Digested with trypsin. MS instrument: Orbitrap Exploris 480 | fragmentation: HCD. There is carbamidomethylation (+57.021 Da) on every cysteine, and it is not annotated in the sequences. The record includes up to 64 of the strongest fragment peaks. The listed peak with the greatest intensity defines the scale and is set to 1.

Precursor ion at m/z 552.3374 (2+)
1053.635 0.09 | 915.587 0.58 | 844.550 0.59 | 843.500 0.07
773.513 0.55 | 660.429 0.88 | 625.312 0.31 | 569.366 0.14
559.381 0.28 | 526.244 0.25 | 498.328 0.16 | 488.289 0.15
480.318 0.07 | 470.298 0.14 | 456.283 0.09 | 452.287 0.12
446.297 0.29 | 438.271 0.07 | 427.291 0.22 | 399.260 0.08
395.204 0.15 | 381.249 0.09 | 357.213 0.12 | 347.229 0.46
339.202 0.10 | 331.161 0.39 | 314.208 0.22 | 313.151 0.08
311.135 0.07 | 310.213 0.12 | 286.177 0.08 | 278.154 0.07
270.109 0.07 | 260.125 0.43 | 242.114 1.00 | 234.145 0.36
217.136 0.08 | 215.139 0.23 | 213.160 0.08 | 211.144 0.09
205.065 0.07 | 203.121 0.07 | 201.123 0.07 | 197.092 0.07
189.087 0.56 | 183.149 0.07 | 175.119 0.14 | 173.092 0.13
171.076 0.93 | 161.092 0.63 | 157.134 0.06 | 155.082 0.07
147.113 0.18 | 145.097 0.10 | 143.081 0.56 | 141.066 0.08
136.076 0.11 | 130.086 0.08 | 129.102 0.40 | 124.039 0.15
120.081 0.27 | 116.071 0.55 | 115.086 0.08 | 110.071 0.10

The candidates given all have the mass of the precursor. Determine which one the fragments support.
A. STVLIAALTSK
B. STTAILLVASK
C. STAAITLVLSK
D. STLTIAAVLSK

C (STAAITLVLSK).

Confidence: 0.99
Marked peaks: 147.113 (y1), 234.145 (y2), 347.229 (y3), 446.297 (y4), 559.381 (y5), 660.429 (y6), 773.513 (y7), 844.550 (y8), 915.587 (y9), 189.087 (b2), 260.125 (b3), 331.161 (b4), 129.102 (y1-H2O), 130.086 (y1-NH3), 171.076 (b2-H2O), 242.114 (b3-H2O), 313.151 (b4-H2O), 161.092 (a2), 115.086 (int. AA-CO), 143.081 (int. AA), 145.097 (int. TA-CO), 155.082 (int. TA-H2O), 173.092 (int. TA), 201.123 (int. LS), 213.160 (int. LV), 215.139 (int. IT), 286.177 (int. AIT), 314.208 (int. TLV), 357.213 (int. TAAI), 399.260 (int. AITL), 427.291 (int. ITLV)